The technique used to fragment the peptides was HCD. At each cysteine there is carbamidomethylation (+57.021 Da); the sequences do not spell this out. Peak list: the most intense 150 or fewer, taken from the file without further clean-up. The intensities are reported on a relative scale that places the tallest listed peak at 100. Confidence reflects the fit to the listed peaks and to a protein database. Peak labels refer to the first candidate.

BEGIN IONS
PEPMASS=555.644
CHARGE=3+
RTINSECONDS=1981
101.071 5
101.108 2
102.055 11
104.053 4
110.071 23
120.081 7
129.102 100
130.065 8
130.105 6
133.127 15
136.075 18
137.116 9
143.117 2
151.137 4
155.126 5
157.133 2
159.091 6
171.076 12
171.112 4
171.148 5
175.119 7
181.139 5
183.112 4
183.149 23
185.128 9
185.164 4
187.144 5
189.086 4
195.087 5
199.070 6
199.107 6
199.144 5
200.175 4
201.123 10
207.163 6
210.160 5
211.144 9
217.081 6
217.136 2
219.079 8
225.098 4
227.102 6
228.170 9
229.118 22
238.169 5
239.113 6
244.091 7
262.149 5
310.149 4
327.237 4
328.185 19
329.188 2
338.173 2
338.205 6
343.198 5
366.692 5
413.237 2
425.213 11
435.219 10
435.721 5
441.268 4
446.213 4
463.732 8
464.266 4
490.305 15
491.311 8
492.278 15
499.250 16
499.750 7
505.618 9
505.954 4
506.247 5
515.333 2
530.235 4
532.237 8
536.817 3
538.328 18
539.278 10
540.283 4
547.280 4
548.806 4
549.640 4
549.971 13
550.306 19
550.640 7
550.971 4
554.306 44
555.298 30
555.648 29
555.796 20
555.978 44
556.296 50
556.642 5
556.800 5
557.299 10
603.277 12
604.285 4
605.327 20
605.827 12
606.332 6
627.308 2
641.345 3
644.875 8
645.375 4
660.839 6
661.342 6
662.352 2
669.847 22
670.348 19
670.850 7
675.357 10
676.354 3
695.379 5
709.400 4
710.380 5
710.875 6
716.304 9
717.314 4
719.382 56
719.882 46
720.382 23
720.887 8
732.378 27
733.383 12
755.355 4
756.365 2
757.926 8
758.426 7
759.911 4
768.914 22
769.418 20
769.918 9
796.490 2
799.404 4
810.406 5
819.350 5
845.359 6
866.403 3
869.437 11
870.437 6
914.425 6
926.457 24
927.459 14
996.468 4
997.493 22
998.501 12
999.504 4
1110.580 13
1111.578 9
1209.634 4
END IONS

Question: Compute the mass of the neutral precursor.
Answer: M = (m/z − 1.00728) × 3 = 1663.910 Da.

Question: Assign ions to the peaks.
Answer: 175.119 y1 +R, 262.149 y2 +S, 425.213 y3 +Y, 675.357 y5 +HL, 732.378 y6 +G, 366.692 y6++, 869.437 y7 +H, 435.219 y7++, 926.457 y8 +G, 463.732 y8++, 997.493 y9 +A, 499.250 y9++, 1110.580 y10 +L, 605.327 y11++ +V, 669.847 y12++ +E, 719.382 y13++ +V, 768.914 y14++ +V, 228.170 b2 +KV, 327.237 b3 +V, 796.490 b8, 547.280 y10-NH3++, 660.839 y12-H2O++, 710.380 y13-H2O++, 710.875 y13-NH3++, 759.911 y14-H2O++, 210.160 b2-H2O, 211.144 b2-NH3, 101.108 a1, 200.175 a2, 549.640 p-H2O+++, 549.971 p-NH3+++, 555.648 p+++, 157.133 int. LA-CO, 171.148 int. VV-CO, 185.128 int. LA, 195.087 int. GH, 199.144 int. VV, 201.123 int. VE-CO, 229.118 int. VE, 328.185 int. VVE, 413.237 int. EVLA, 441.268 int. VEVL, 102.055 Imm-E, 110.071 Imm-H, 136.075 Imm-Y, 329.188 int. VVE 13C, 435.721 y7++ 13C, 499.750 y9++ 13C, 550.306 p-NH3+++ 13C, 550.640 p-NH3+++ 13C2, 550.971 p-NH3+++ 13C3, 555.978 p+++ 13C, 605.827 y11++ 13C, 606.332 y11++ 13C2, 661.342 y12-H2O++ 13C, 670.348 y12++ 13C, 670.850 y12++ 13C2, 719.882 y13++ 13C, 720.382 y13++ 13C2, 720.887 y13++ 13C3, 733.383 y6 13C, 769.418 y14++ 13C, 769.918 y14++ 13C2, 870.437 y7 13C, 927.459 y8 13C, 998.501 y9 13C, 999.504 y9 13C2, 1111.578 y10 13C

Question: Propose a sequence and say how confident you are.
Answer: KVVEVLAGHGHLYSR
Confidence: 99%
Alternative assignments: -

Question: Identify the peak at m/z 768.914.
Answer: At m/z 768.914 the ion is y14++, which denotes the last 14 residues (VVEVLAGHGHLYSR), charge 2+.

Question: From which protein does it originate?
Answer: Fatty acid synthase (FASN, P49327), residues 1241 to 1255.

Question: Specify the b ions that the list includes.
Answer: b2, b3 and b8.

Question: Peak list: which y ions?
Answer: y1, y2, y3, y5, y6, y7, y8, y9, y10, y11, y12, y13 and y14.